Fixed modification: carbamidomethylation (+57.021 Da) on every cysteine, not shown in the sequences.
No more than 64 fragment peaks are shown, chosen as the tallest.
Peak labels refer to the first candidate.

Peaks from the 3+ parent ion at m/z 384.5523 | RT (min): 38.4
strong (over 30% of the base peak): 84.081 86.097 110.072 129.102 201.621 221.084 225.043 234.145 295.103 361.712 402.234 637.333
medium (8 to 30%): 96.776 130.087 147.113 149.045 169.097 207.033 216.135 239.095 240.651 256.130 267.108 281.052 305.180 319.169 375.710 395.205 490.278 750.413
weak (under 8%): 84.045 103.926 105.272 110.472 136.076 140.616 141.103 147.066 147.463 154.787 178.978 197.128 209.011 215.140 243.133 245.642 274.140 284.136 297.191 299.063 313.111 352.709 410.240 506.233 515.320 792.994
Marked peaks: [(84.045, "imm. E-H2O"), (84.081, "imm. K-NH3"), (86.097, "imm. L/I"), (110.072, "imm. H"), (129.102, "y1-H2O"), (130.087, "y1-NH3"), (141.103, "PA-CO internal"), (147.113, "y1"), (169.097, "PA internal"), (201.621, "y4^2"), (215.140, "LE-CO internal"), (216.135, "y2-H2O"), (234.145, "y2"), (243.133, "LE internal"), (245.642, "b4-H2O^2"), (256.130, "PAS internal"), (267.108, "b2"), (305.180, "y3"), (319.169, "b5^2"), (375.710, "b6^2"), (395.205, "b3"), (402.234, "y4"), (490.278, "b4-H2O"), (515.320, "y5"), (637.333, "b5"), (750.413, "b6")]
Assignment: HEKLEIPASK
Posterior probability: 99%
PTMs: none; Molecular formula: C51H86N14O16; Mass error: +0.4 ppm; Intensity explained: 65%; Bond coverage: 7 of 9; Residues the ladder does not order: H1-E2, L4-E5

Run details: Organisms in this study: Escherichia coli and Bacillus subtilis subsp. subtilis 6051-HGW. Sample details: strain: ATCC 6051; material: cells; medium: Bacillus minimal medium with glucose; treatment: glucose-2-13C labeling; dose: 0% 13C2 glucose (natural abundance). Cleavage enzyme: trypsin. The spectra come from Q Exactive Plus, and fragmentation was by HCD.